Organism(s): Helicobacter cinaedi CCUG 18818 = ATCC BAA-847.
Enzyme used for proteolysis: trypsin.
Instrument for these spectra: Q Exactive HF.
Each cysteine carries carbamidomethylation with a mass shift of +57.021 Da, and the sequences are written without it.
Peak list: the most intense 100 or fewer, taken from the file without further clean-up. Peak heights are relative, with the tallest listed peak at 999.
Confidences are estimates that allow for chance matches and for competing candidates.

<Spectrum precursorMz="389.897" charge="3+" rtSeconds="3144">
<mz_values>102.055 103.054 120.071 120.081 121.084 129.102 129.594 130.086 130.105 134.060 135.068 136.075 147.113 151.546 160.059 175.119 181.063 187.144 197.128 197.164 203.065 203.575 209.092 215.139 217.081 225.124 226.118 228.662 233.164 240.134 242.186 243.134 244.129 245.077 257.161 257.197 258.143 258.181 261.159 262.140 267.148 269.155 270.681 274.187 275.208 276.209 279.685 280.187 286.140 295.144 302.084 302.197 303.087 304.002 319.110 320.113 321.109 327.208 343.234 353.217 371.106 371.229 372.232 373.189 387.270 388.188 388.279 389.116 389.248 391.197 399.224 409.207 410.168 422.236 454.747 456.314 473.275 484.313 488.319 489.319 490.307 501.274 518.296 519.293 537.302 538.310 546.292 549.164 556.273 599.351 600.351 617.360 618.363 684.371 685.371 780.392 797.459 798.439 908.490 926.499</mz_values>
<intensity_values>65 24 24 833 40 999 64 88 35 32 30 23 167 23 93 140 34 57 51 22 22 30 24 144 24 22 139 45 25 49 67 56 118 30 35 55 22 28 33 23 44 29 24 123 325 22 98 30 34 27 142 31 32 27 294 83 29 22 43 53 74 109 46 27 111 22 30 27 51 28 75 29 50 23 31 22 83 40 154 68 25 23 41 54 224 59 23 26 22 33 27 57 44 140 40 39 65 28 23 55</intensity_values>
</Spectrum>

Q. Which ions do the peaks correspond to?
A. [(147.113, "y1"), (275.208, "y2"), (537.302, "y4"), (269.155, "y4++"), (684.371, "y5"), (797.459, "y6"), (926.499, "y7"), (242.186, "b2"), (371.229, "b3"), (484.313, "b4"), (129.102, "y1-H2O"), (130.086, "y1-NH3"), (257.197, "y2-H2O"), (258.181, "y2-NH3"), (129.594, "y2-NH3++"), (519.293, "y4-H2O"), (908.490, "y7-H2O"), (454.747, "y7-H2O++"), (353.217, "b3-H2O"), (343.234, "a3"), (391.197, "int. FDK"), (410.168, "int. FFD"), (518.296, "int. KELF"), (102.055, "immonium E"), (120.081, "immonium F"), (121.084, "immonium F isotope"), (130.105, "y1-H2O isotope"), (276.209, "y2 isotope"), (372.232, "b3 isotope"), (538.310, "y4 isotope"), (685.371, "y5 isotope")]

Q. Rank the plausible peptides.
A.
#1 LKELFFDKK, secure, 99%

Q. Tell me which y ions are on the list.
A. y1, y2, y4, y5, y6 and y7.

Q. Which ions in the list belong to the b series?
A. b2, b3 and b4.

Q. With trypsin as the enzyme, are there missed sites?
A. 2 missed: after K2 and K8.